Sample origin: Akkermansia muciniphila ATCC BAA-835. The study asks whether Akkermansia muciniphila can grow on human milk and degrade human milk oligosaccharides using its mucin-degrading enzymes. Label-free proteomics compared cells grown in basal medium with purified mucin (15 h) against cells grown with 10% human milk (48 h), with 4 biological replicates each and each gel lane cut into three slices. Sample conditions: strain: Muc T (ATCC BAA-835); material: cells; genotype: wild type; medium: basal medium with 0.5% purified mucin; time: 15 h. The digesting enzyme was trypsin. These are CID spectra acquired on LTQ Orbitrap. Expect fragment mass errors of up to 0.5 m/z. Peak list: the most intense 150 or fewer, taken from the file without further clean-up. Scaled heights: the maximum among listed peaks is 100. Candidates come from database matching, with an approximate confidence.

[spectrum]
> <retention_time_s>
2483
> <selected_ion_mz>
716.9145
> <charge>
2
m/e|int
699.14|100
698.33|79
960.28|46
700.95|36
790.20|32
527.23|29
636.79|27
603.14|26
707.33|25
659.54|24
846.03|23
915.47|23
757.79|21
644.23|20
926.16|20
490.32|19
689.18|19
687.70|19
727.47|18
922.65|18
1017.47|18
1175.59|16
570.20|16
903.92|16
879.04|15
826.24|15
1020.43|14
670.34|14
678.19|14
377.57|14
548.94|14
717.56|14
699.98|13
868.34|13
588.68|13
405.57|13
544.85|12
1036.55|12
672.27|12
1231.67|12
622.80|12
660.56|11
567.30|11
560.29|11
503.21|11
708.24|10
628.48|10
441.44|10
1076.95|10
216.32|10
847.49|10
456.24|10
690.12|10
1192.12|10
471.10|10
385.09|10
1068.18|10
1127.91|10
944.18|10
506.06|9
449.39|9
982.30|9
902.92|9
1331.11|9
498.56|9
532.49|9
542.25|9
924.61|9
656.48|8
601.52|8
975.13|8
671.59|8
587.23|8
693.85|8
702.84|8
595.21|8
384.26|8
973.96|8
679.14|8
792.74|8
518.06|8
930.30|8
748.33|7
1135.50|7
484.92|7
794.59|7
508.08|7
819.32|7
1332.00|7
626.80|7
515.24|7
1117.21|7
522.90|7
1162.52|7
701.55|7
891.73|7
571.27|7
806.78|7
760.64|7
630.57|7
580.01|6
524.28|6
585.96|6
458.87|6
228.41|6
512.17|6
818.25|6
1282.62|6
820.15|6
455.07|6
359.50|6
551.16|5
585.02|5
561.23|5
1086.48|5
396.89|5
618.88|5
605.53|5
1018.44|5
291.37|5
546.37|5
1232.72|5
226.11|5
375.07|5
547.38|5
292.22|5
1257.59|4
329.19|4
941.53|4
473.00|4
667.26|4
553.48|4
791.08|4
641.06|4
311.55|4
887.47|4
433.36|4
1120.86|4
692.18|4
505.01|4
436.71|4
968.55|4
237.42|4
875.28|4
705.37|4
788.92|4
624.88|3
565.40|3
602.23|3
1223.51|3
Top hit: LLAGYTLGGADLLR
Confidence: high
Chemical formula: C65H109N17O19 | Precursor mass error: +4.1 ppm | Backbone bonds with an ion: 5 of 13 | Protein: DNA polymerase III subunit alpha (Amuc_0374, B2UNA1) | Protein's organism: Akkermansia muciniphila
Fragment annotation: 518.06 (b5); 587.23 (y5); 644.23 (y6); 700.95 (y7); 915.47 (y9); 1135.50 (y11)